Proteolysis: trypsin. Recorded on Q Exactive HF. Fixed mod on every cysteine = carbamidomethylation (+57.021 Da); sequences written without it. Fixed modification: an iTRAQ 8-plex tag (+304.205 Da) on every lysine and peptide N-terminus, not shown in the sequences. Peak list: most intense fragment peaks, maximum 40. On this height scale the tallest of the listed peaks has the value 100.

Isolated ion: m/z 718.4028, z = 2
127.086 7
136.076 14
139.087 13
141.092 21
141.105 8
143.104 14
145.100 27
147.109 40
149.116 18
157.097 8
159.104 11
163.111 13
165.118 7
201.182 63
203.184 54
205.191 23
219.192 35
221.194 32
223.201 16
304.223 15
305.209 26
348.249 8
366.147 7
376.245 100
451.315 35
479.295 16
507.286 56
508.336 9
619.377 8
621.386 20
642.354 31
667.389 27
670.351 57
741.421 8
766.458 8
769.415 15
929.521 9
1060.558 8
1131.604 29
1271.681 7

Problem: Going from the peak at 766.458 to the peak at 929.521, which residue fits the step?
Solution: Difference 163.063, in line with tyrosine (Y) (residue mass 163.063).

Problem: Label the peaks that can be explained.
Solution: 451.315 [y1 +K], 667.389 [y3 +SE], 766.458 [y4 +V], 929.521 [y5 +Y], 1060.558 [y6 +M], 376.245 [b1 +A], 507.286 [b2 +M], 670.351 [b3 +Y], 769.415 [b4 +V], 348.249 [a1], 479.295 [a2], 642.354 [a3], 741.421 [a4], 136.076 [imm. Y], 305.209 [intact tag]

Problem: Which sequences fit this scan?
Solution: {"AMYVSEK": "firm, 99%"}

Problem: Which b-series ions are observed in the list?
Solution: b1, b2, b3 and b4.

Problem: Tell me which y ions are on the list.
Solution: y1, y3, y4, y5 and y6.

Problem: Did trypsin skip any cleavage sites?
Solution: None.